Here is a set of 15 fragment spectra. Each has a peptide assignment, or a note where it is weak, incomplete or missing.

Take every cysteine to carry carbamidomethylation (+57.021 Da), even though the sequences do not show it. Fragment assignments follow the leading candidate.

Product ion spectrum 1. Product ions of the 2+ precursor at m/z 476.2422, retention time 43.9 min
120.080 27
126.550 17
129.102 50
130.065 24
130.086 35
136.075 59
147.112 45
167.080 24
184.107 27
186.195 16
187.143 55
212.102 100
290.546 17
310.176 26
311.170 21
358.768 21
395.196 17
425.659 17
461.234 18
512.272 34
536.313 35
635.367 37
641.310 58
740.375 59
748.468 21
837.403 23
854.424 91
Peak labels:
mz,ion
147.112,y1
310.176,y2
512.272,y4
641.310,y5
740.375,y6
854.424,y7
212.102,b2
311.170,b3
129.102,y1-H2O
130.086,y1-NH3
837.403,y7-NH3
184.107,a2
136.075,imm(Y)
Candidates:
1) PNVETTYK, probability 0.99
Theoretical neutral mass: 950.4709 Da | Precursor mass error: -1.1 ppm

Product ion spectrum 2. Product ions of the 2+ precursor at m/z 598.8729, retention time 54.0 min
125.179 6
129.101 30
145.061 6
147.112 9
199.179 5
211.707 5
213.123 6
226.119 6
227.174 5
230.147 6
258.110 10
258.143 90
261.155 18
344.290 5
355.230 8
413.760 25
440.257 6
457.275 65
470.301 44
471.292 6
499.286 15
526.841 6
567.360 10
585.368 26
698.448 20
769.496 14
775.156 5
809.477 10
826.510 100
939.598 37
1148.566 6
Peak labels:
mz,ion
147.112,y1
261.155,y2
457.275,y4
585.368,y5
698.448,y6
769.496,y7
826.510,y8
413.760,y8++
939.598,y9
470.301,y9++
526.841,y10++
145.061,b2
258.143,b3
499.286,b6
129.101,y1-H2O
809.477,y8-NH3
230.147,a3
471.292,a6
199.179,internal IL-CO
227.174,internal IL
355.230,internal ILGA
Candidates:
1) SGILGAIKPVNK, probability 0.99
Theoretical neutral mass: 1195.7289 Da | Precursor mass error: +2.0 ppm

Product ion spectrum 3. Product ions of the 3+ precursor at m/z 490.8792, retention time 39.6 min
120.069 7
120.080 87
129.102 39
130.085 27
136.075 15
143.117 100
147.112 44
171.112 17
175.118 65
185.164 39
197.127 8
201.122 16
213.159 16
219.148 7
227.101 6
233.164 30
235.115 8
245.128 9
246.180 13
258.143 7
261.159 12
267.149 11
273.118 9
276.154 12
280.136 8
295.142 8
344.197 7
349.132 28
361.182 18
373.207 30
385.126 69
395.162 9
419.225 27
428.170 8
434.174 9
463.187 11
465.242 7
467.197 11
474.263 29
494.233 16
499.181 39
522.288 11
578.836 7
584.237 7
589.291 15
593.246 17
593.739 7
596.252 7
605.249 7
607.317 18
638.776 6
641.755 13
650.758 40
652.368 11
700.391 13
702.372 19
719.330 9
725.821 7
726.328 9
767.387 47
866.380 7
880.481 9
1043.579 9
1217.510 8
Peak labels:
mz,ion
175.118,y1
361.182,y3
474.263,y4
589.291,y5
702.372,y6
593.246,y10++
650.758,y11++
434.174,y11+++
467.197,y12+++
171.112,b2
273.118,y2-NH3
584.237,y10-H2O++
641.755,y11-H2O++
143.117,a2
258.143,a3
Candidates:
1) AVDCVADLDLADR with a calcium ion in place of two protons (+37.947 Da) (unlocalised), probability 0.90

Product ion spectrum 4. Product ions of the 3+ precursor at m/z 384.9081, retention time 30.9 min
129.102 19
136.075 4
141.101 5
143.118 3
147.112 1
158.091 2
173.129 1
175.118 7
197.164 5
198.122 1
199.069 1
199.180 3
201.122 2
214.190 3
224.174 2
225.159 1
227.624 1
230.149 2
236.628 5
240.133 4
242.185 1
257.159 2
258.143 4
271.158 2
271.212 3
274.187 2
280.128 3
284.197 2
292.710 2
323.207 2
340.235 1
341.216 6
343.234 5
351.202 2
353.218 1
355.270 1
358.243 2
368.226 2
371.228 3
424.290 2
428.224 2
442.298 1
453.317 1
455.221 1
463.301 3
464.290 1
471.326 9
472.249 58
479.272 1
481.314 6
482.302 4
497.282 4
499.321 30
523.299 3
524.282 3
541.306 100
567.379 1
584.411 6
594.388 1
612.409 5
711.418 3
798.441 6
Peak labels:
mz,ion
175.118,y1
274.187,y2
541.306,y5
271.158,y5++
711.418,y7
798.441,y8
242.185,b2
355.270,b3
442.298,b4
499.321,b5
612.409,b6
158.091,y1-NH3
257.159,y2-NH3
523.299,y5-H2O
524.282,y5-NH3
224.174,b2-H2O
225.159,b2-NH3
424.290,b4-H2O
481.314,b5-H2O
482.302,b5-NH3
594.388,b6-H2O
214.190,a2
471.326,a5
584.411,a6
173.129,internal LS-CO
201.122,internal LS
240.133,internal LSG-H2O
258.143,internal LSG
351.202,internal GIPT(-18.01)
371.228,internal ILSG
Candidates:
1) KILSGIPT(-18.01)SVR, probability 0.55
2) KILSGIPTS(-18.01)VR, probability 0.35

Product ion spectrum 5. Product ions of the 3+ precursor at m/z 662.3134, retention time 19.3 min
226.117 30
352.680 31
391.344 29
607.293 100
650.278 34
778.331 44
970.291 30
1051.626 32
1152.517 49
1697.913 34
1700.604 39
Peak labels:
mz,ion
650.278,y6
778.331,y7
1152.517,y11
607.293,b6
352.680,b7++
226.117,internal PQ
Candidates:
1) VAHQGNPQSSSLQADMDAK picked at isotope +1, probability 0.90
Theoretical neutral mass: 1982.9116 Da

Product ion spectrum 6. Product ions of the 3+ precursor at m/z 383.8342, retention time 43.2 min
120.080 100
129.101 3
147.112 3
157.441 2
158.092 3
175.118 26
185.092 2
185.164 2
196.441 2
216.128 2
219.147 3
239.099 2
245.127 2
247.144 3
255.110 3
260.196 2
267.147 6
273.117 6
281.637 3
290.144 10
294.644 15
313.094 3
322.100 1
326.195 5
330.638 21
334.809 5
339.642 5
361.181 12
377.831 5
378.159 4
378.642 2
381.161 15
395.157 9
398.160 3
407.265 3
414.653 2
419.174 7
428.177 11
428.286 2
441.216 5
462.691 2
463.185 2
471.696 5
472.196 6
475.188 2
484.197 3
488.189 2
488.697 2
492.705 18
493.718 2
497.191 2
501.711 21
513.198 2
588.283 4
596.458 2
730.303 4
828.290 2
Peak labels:
mz,ion
175.118,y1
290.144,y2
361.181,y3
322.100,y5++
378.642,y6++
428.177,y7++
501.711,y8++
334.809,y8+++
158.092,y1-NH3
273.117,y2-NH3
313.094,y5-H2O++
419.174,y7-H2O++
492.705,y8-H2O++
267.147,a2
377.831,prec-H2O+++
378.159,prec-NH3+++
219.147,internal FV-CO
247.144,internal FV
513.198,internal FVLD(+37.95)
120.080,imm(F)
Candidates:
1) FFVLDEADR with a calcium ion in place of two protons (+37.947 Da); the site is not settled, probability 0.90

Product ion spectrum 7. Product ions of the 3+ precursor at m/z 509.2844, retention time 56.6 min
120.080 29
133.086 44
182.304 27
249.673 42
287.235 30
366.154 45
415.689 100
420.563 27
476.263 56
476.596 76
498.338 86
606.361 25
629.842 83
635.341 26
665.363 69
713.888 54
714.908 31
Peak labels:
mz,ion
498.338,y4
249.673,y4++
629.842,y12++
665.363,y13++
713.888,y14++
476.263,y14+++
476.596,y14+++ iso1
Candidates:
1) VPAPAALGDVVPIIR with a calcium ion in place of two protons (+37.947 Da) (unlocalised), probability 0.40
2) something else, probability 0.60

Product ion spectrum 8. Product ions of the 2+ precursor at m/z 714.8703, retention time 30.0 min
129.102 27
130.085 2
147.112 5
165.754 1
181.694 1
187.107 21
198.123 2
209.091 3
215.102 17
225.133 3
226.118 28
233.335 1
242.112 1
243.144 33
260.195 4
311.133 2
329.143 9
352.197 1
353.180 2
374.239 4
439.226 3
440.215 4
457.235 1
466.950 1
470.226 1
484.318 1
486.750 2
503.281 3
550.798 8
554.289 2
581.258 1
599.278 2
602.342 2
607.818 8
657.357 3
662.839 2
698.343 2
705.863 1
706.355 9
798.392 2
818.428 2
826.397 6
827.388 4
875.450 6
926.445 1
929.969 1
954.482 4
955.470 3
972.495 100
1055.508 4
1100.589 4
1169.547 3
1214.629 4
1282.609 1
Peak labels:
mz,ion
147.112,y1
260.195,y2
374.239,y3
503.281,y4
602.342,y5
818.428,y7
875.450,y8
972.495,y9
486.750,y9++
1100.589,y10
550.798,y10++
1214.629,y11
607.818,y11++
657.357,y12++
215.102,b2
329.143,b3
457.235,b4
554.289,b5
698.343,b7
827.388,b8
926.445,b9
1055.508,b10
1169.547,b11
1282.609,b12
129.102,y1-H2O
130.085,y1-NH3
954.482,y9-H2O
955.470,y9-NH3
311.133,b3-H2O
439.226,b4-H2O
440.215,b4-NH3
187.107,a2
705.863,prec-H2O++
706.355,prec-NH3++
242.112,internal PGS
243.144,internal NK
Candidates:
1) DVNKPGSEVENLK, probability 0.99
Theoretical neutral mass: 1427.7256 Da | Precursor mass error: +0.3 ppm

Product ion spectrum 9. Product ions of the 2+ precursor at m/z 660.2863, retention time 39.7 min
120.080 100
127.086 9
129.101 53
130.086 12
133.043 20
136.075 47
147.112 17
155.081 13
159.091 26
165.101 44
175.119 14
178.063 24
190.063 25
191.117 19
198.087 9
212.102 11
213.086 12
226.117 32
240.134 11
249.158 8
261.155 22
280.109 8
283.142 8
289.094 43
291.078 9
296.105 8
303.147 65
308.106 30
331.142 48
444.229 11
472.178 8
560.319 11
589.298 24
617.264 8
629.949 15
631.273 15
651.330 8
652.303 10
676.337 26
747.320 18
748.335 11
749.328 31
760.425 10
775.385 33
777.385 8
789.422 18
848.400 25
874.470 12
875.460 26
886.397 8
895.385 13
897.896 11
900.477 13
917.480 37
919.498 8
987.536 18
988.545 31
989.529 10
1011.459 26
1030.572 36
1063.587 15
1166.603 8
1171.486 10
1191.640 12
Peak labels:
mz,ion
147.112,y1
589.298,y5
749.328,y6
848.400,y7
1011.459,y8
1171.486,y9
308.106,b2
129.101,y1-H2O
130.086,y1-NH3
280.109,a2
120.080,imm(F)
133.043,imm(C(cam))
136.075,imm(Y)
Candidates:
1) FCYVCPDVMK picked at isotope +1, probability 0.99
Theoretical neutral mass: 1317.5556 Da

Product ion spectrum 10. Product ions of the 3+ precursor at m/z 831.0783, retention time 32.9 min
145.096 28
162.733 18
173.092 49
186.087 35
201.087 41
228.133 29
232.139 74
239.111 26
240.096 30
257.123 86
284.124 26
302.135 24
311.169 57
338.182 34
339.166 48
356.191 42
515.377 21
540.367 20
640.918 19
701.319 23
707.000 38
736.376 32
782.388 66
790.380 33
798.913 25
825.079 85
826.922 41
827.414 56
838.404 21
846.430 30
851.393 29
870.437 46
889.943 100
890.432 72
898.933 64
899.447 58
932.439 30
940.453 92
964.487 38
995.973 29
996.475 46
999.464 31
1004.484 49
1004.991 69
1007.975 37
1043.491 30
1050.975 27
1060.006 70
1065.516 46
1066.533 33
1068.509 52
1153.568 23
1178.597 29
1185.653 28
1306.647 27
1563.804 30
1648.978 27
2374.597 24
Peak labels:
mz,ion
232.139,y2
736.376,y6
851.393,y7
964.487,y8
1065.516,y9
1178.597,y10
1563.804,y13
782.388,y13++
846.430,y14++
889.943,y15++
940.453,y16++
1004.484,y17++
1068.509,y18++
1153.568,y20++
186.087,b2
257.123,b3
356.191,b4
995.973,y17-NH3++
1060.006,y18-NH3++
239.111,b3-H2O
240.096,b3-NH3
338.182,b4-H2O
339.166,b4-NH3
825.079,prec-H2O+++
228.133,internal VQ
996.475,y17-NH3++ iso1
1004.991,y17++ iso1
Candidates:
1) QGAVQQTSQEQQLTLDKFNN(+0.98)GR, probability 0.98
Theoretical neutral mass: 2490.2099 Da | Precursor mass error: +1.3 ppm

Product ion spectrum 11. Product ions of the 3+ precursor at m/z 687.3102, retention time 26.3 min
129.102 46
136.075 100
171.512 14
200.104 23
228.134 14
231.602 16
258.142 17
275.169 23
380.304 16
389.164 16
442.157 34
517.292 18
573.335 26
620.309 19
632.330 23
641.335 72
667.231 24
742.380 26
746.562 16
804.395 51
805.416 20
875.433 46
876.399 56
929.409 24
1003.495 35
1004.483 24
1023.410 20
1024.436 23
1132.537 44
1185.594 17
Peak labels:
mz,ion
275.169,y2
517.292,y4
632.330,y5
876.399,y7
1023.410,y8
620.309,b5
129.102,y1-H2O
258.142,y2-NH3
Candidates:
1) TKFENIDSTM(+15.99)DEDLEQK picked at isotope +1, probability 0.90
Theoretical neutral mass: 2057.9099 Da

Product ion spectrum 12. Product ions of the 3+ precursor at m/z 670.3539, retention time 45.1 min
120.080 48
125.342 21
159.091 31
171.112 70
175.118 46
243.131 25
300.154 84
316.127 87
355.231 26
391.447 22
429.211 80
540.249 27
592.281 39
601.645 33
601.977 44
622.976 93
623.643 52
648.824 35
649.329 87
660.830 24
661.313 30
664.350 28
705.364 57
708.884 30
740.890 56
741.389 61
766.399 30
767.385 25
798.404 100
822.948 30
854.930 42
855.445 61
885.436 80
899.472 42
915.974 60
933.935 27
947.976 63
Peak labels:
mz,ion
175.118,y1
649.329,y6
899.472,y8
592.281,y10++
648.824,y11++
705.364,y12++
740.890,y13++
798.404,y14++
854.930,y15++
947.976,y17++
171.112,b2
300.154,b3
708.884,y13-CH4SO++
766.399,y14-CH4SO++
915.974,y17-CH4SO++
664.350,prec-NH3+++
243.131,internal EL
741.389,y13++ iso1
Candidates:
1) LGELDALLHM(+15.99)HLTTNSAR picked at isotope +1, probability 0.90
Theoretical neutral mass: 2007.0208 Da

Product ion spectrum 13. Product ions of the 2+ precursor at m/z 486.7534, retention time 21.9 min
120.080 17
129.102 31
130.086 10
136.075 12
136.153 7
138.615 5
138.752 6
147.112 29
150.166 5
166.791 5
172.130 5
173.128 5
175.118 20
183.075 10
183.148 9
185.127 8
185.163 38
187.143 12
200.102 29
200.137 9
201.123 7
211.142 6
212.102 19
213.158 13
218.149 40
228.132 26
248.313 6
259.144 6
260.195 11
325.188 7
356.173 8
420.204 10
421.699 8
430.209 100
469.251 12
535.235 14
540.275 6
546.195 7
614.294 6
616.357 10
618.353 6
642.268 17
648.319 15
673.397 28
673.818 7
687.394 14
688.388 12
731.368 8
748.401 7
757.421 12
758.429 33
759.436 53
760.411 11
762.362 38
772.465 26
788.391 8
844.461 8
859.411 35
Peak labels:
mz,ion
147.112,y1
218.149,y2
420.204,y4
535.235,y5
648.319,y6
762.362,y7
859.411,y8
430.209,y8++
211.142,b2
325.188,b3
129.102,y1-H2O
130.086,y1-NH3
200.137,y2-H2O
201.123,y2-NH3
421.699,y8-NH3++
183.148,a2
642.268,internal PNLDSN(+0.98)
Candidates:
1) IPNLDSN(+0.98)AK, probability 0.99
Theoretical neutral mass: 971.4924 Da | Precursor mass error: -0.1 ppm

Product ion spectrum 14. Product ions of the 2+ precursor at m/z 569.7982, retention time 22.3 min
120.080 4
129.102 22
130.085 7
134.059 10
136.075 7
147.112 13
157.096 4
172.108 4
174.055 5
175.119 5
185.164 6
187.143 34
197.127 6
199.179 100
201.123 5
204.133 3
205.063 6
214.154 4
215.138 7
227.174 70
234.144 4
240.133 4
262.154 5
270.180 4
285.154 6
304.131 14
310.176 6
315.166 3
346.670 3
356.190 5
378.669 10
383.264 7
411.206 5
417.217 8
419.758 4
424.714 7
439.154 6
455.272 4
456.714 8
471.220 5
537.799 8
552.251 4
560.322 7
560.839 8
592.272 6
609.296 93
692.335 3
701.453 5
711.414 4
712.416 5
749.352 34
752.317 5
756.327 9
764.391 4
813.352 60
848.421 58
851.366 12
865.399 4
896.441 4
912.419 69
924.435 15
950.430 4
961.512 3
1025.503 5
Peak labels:
mz,ion
175.119,y1
609.296,y5
756.327,y6
378.669,y6++
813.352,y7
912.419,y8
456.714,y8++
1025.503,y9
227.174,b2
383.264,b4
592.272,y5-NH3
692.335,y6-CH4SO
346.670,y6-CH4SO++
749.352,y7-CH4SO
848.421,y8-CH4SO
424.714,y8-CH4SO++
961.512,y9-CH4SO
199.179,a2
537.799,prec-CH4SO++
129.102,internal VG-CO
157.096,internal VG
205.063,internal GM(+15.99)
270.180,internal IVG
304.131,internal VGM(+15.99)
417.217,internal IVGM(+15.99)
136.075,imm(Y)
Candidates:
1) IIVGM(+15.99)P(+15.99)TYGR, probability 0.70
2) something else, probability 0.30

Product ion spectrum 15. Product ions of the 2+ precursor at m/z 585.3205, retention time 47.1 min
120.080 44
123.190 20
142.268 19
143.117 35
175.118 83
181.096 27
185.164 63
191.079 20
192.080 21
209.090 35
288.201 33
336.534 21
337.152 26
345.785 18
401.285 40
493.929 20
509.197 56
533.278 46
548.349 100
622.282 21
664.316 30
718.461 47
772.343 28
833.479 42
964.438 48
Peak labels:
mz,ion
175.118,y1
288.201,y2
401.285,y3
548.349,y4
718.461,y6
833.479,y7
209.090,b2
337.152,b3
509.197,b5
622.282,b6
191.079,b2-H2O
181.096,a2
120.080,imm(F)
Candidates:
1) (-18.01)-EPQDGIFLIR, probability 0.75
2) something else, probability 0.25

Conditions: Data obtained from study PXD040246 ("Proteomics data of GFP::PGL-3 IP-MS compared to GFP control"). This sample is of Caenorhabditis elegans origin. Digestion was done with trypsin. The instrument in this experiment was Orbitrap Exploris 480; ions were fragmented by HCD.